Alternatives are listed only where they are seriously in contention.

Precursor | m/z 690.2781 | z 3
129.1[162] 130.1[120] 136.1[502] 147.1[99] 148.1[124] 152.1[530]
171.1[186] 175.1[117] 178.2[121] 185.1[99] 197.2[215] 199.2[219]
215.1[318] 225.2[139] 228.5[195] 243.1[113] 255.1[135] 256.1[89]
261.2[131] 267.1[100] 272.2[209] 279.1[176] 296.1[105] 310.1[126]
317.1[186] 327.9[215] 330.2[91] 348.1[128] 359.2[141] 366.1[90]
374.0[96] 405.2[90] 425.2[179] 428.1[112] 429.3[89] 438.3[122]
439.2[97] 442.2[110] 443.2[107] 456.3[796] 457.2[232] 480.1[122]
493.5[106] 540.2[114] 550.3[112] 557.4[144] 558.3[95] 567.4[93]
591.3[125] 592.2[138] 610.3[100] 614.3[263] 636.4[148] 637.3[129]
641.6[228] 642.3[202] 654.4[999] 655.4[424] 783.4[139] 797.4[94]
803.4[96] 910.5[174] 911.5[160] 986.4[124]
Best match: unassigned
Measured neutral mass: 2067.812 Da

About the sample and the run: Organism: Mus musculus. Mass spectrometer: Orbitrap Fusion Lumos. Fragment tolerance: 0.5 m/z.